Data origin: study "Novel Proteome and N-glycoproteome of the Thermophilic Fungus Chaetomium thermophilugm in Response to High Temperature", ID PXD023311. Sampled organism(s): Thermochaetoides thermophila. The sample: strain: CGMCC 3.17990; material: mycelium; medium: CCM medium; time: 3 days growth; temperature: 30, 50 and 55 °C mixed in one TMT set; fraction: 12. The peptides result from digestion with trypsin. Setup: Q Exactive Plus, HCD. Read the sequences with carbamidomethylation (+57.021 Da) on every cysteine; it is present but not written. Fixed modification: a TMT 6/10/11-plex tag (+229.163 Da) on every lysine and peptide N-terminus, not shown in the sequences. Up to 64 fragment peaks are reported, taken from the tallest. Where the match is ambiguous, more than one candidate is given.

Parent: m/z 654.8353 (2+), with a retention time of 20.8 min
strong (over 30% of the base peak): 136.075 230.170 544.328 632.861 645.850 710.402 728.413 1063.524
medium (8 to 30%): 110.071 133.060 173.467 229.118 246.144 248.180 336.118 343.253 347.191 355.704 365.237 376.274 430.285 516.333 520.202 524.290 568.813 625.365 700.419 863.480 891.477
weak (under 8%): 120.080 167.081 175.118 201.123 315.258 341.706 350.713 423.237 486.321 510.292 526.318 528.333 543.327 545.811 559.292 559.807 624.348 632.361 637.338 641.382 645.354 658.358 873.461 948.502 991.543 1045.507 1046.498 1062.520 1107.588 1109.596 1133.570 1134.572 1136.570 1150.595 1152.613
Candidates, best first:
1. LSNPSYGDLN (0.99)
Molecular formula: C54[13C]4H90N13[15N]O20 | Theoretical neutral mass: 1307.6560 Da | Explained intensity: 60% | Protein match: Tubulin beta chain (CTHT_0041050, G0SA54) | Specificity: one end was not made by the enzyme | Residues the ladder does not order: none
Ions assigned: {"1063.524": "b8", "544.328": "b3", "728.413": "b5", "136.075": "imm(Y)", "710.402": "b5-H2O", "230.170": "cleaved tag", "133.060": "y1", "336.118": "YGD internal", "863.480": "a6", "891.477": "b6", "246.144": "y2", "700.419": "a5", "343.253": "b1", "430.285": "b2", "520.202": "PSYGD internal", "516.333": "a3", "229.118": "y2-NH3", "948.502": "b7", "641.382": "b4", "1046.498": "b8-NH3", "873.461": "b6-H2O", "315.258": "a1", "526.318": "b3-H2O", "1045.507": "b8-H2O"}